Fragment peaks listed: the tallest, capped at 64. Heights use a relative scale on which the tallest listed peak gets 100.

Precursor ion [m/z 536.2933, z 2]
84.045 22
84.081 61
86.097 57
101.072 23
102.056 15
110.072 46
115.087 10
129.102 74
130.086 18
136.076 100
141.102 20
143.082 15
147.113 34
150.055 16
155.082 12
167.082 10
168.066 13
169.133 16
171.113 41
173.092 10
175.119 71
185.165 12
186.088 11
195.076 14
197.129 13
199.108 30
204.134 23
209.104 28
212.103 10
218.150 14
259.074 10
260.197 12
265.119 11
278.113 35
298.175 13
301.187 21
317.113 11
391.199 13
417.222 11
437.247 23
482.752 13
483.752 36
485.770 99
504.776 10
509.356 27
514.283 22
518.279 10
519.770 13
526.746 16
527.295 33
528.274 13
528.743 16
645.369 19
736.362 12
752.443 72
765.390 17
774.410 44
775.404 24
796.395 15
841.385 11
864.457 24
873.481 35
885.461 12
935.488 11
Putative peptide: TPVEDNKLR (0.99)
Theoretical neutral mass: 1070.5720 Da
Intensity explained: 35%
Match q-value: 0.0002
Measured neutral mass: 1070.572 Da
Assignments: 84.05 E-H2O immonium | 84.08 K-NH3 immonium | 86.10 L/I immonium | 102.06 E immonium | 171.11 a2 | 175.12 y1 | 199.11 b2 | 298.18 b3 | 437.25 y7²⁺ | 485.77 y8²⁺ | 527.30 precursor-H2O²⁺ | 645.37 y5 | 774.41 y6 | 873.48 y7

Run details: Sample conditions: organism: Synechococcus; treatment: cyanophage infection. The protease used was trypsin. Fragmentation by HCD; spectra measured on Q Exactive.